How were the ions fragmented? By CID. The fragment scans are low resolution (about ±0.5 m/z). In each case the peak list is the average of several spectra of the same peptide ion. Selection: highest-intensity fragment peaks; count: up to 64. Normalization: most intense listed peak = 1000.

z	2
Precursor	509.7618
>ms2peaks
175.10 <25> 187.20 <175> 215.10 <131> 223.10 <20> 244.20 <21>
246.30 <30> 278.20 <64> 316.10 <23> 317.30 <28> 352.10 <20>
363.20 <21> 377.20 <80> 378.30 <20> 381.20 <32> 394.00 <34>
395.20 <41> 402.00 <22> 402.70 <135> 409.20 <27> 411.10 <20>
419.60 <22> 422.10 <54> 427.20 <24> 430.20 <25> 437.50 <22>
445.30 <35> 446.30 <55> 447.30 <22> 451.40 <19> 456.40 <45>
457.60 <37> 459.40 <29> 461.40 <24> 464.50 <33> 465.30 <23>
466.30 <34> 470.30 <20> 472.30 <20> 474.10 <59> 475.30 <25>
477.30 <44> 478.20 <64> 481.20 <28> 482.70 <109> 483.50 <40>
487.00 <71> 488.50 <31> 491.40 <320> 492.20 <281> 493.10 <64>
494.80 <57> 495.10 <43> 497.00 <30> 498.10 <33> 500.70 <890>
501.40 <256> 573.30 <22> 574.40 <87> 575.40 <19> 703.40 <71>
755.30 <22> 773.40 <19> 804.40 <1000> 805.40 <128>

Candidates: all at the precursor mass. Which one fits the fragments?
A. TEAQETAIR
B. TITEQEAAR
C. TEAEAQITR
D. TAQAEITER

Option B. b and y ion matches: 4 for A, 15 for B, 3 for C and 3 for D.

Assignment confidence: 99%
Ions assigned: 175.10 y1 | 187.20 a2 | 215.10 b2 | 246.30 y2 | 317.30 y3 | 402.70 y7(2+) | 427.20 b4-18 | 445.30 b4 | 446.30 y4 | 447.30 y4 13C | 500.70 precursor-18(2+) | 573.30 b5 | 574.40 y5 | 575.40 y5 13C | 703.40 y6 | 773.40 b7 | 804.40 y7 | 805.40 y7 13C